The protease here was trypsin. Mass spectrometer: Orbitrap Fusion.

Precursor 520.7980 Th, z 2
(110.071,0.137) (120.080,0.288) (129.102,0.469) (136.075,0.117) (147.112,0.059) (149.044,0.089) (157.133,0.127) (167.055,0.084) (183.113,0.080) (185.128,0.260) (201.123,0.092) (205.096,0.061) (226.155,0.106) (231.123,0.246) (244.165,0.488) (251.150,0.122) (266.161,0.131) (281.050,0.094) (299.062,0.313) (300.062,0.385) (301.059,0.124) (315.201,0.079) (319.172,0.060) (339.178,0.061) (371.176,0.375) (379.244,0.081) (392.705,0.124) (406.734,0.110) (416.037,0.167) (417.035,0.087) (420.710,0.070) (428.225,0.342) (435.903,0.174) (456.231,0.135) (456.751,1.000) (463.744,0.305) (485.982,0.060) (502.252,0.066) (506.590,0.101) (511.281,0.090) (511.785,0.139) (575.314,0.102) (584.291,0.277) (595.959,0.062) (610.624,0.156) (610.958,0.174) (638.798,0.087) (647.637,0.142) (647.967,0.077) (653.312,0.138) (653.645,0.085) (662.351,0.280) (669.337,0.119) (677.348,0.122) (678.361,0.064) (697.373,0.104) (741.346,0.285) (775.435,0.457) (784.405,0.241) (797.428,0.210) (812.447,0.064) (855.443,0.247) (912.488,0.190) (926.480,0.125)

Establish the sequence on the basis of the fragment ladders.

The precursor at m/z 520.7980 with charge 2+ has a neutral mass of 1039.581 Da.

Reading from the C-terminal end, the y series starts at water plus a proton (19.018):
y1 147.112: +128.094 = K
y2 244.165: +97.053 = P
y3 315.201: +71.036 = A
y5 575.314: +260.113 = possibly L/I + M(+15.99), or P + Y
y6 662.351: +87.037 = S
y7 775.435: +113.084 = L/I
y8 912.488: +137.053 = H
What is left from the last y ion to MH+: 128.10 = K

Here is the b series, read from the N-terminus and starting from a proton (1.007):
b2 266.161: +265.154 = possibly H + K
b3 379.244: +113.083 = L/I
b(n) 797.428: +418.184 = residues left unassigned
Subtracting water and the last b ion from MH+: 225.15 = possibly K + P

Partial sequence: KHLS[gap 260.113]APK. L is written for L/I.

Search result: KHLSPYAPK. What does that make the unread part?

Gap 260.113 -> PY (260.116)
Calculated mass 1039.581 Da; observed 1039.581 Da.

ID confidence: 99%
Fragment annotation:
147.112	y1
244.165	y2
315.201	y3
575.314	y5
662.351	y6
775.435	y7
912.488	y8
456.751	y8(2+)
266.161	b2
379.244	b3
797.428	b7
129.102	y1-18
226.155	y2-18
231.123	y4-17(2+)
511.785	p-18(2+)
110.071	immonium H
136.075	immonium Y
Another precursor seems to contribute: IAASIQHSRG (2+), giving b2 185.128, y3 319.172, y4 456.231, y5 584.291, y6 697.373, y7 784.405, y8 855.443, y9 926.480